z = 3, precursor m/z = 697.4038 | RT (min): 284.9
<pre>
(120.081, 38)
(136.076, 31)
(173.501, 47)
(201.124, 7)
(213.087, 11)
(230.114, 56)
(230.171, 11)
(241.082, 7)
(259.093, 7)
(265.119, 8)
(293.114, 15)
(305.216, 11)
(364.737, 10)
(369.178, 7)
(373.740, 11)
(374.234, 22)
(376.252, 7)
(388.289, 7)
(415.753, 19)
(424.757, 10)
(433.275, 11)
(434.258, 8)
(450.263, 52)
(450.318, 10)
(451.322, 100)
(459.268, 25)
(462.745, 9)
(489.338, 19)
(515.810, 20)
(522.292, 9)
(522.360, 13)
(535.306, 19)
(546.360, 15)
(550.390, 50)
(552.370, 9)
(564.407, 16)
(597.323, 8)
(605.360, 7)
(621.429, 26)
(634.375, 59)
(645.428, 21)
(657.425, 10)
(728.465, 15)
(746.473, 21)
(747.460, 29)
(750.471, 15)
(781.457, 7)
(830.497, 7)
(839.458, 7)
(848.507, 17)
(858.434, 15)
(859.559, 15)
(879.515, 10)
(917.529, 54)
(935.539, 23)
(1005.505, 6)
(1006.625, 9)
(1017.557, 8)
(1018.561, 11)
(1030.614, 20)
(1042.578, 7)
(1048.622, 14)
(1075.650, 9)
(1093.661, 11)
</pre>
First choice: (tmtpro)-TEVLTSLYEEAVK(tmtpro) (prob. 99%)
Modifications: a TMTpro tag on the N-terminus and a TMTpro tag on K13 | Chemical formula: C82[13C]14H158N16[15N]4O30 | Explained intensity: 45% | Backbone bonds with an ion: 11 of 12 | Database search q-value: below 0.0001 | Taxon: Bos taurus | Order not fixed by the main ion series: T1-E2
Peaks accounted for: 136.076 imm(Y) | 201.124 internal SL | 241.082 internal EE-H2O | 259.093 internal EE | 265.119 internal YE-CO | 293.114 internal YE | 305.216 intact tag | 451.322 y1 | 535.306 b2 | 550.390 y2 | 621.429 y3 | 634.375 b3 | 747.460 b4 | 750.471 y4 | 830.497 b5-H2O | 848.507 b5 | 879.515 y5 | 917.529 b6-H2O | 935.539 b6 | 1030.614 b7-H2O | 1042.578 y6 | 1048.622 b7

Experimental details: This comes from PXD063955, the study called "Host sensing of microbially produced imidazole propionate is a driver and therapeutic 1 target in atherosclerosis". Organism of origin: Mus musculus. Proteolytic enzyme: trypsin. Precursors were fragmented using HCD; instrument: Orbitrap Fusion.